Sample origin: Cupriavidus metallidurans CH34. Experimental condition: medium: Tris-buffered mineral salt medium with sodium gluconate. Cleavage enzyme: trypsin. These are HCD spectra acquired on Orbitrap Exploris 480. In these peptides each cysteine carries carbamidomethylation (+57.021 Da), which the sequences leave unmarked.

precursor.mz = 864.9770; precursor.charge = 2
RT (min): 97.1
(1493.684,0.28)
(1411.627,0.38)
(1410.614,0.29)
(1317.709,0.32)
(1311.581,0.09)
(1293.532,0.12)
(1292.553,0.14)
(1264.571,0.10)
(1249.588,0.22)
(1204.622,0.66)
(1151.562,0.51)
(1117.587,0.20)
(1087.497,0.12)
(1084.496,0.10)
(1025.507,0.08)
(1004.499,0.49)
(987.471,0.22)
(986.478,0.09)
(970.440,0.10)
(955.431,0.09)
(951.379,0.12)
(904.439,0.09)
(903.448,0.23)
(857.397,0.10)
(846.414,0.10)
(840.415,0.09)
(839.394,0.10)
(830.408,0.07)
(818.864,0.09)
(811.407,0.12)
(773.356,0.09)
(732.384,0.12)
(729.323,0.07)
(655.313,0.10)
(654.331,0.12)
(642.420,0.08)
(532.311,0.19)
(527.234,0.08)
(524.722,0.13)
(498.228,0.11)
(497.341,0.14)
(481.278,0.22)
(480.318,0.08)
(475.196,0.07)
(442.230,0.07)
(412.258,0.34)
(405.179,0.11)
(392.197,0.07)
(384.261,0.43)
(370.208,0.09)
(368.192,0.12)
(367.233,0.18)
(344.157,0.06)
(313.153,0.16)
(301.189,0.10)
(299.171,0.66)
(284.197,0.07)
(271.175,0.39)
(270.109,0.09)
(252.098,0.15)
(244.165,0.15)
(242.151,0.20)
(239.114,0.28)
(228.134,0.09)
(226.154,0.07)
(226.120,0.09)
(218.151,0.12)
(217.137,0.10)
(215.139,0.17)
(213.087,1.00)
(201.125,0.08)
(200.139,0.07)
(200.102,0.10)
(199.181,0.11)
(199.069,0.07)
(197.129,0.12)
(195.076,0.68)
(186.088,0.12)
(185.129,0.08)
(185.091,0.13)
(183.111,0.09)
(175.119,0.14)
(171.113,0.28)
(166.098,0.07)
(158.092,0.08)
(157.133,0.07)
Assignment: IGAGLISITGNAESNLAK (prob. 99%)
Mods: none
Mass error: -1.3 ppm
Backbone bonds with an ion: 11 of 17
Order taken from the database: I1-G2, G10-N11, A12-E13, S14-L16, A17-K18
Fragment ions:
| m/z | ion |
|---|---|
| 1204.622 | y12 |
| 299.171 | b4 |
| 1004.499 | y10 |
| 384.261 | a5 |
| 271.175 | a4 |
| 412.258 | b5 |
| 1317.709 | y13 |
| 171.113 | b2 |
| 903.448 | y9 |
| 987.471 | y10-NH3 |
| 1117.587 | y11 |
| 242.151 | b3 |
| 532.311 | y5 |
| 186.088 | internal GAG |
| 732.384 | y7 |
| 218.151 | y2 |
| 986.478 | y10-H2O |
| 201.125 | y2-NH3 |
| 200.139 | y2-H2O |
| 284.197 | internal GLI |
| 344.157 | internal TGNA |